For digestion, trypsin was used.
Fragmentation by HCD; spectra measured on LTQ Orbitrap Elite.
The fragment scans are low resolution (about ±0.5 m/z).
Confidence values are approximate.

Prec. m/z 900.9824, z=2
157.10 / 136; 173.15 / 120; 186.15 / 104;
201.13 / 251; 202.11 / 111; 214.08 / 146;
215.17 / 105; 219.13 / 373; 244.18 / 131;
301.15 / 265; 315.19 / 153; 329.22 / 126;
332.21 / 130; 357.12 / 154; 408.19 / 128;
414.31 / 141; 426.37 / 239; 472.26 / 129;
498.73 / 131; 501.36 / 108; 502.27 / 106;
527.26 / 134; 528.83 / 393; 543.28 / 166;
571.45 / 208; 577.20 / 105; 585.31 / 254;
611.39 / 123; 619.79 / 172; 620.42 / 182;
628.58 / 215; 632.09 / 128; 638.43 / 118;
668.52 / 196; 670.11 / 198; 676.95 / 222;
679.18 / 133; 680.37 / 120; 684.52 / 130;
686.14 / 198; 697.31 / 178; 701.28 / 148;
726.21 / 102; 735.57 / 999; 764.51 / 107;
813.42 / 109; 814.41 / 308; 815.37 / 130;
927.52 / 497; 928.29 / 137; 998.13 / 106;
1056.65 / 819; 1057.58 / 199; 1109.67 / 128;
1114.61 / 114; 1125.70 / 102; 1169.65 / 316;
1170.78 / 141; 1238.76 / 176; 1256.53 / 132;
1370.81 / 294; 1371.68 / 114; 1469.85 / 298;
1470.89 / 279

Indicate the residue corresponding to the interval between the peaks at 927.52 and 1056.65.
Peak-to-peak difference 129.13; matches glutamate (E), residue mass 129.04.

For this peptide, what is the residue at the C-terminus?
Leucine or isoleucine, L/I.

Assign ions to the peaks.
219.13 -> y2, 332.21 -> y3, 244.18 -> b2, 357.12 -> b3, 472.26 -> b4, 701.28 -> b6, 814.41 -> b7, 927.52 -> b8, 1056.65 -> b9, 528.83 -> b9++, 1169.65 -> b10, 585.31 -> b10++, 1256.53 -> b11, 1370.81 -> b12, 1469.85 -> b13, 735.57 -> b13++, 201.13 -> y2-H2O, 414.31 -> y4-NH3, 1238.76 -> b11-H2O, 329.22 -> a3, 815.37 -> b7 iso1, 1057.58 -> b9 iso1, 1170.78 -> b10 iso1, 1371.68 -> b12 iso1, 1470.89 -> b13 iso1

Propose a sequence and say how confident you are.
* KDIDNDLLELSNVLSI (0.99)

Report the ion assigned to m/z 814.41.
m/z 814.41 is due to b7, that is, the first 7 residues (KDIDNDL), charge 1+.

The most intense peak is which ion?
m/z 735.57 = b13++; the first 13 residues (KDIDNDLLELSNV), charge 2+.

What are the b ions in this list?
b2, b3, b4, b6, b7, b8, b9, b10, b11, b12 and b13.

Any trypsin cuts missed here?
The number of missed sites is 1: after K1.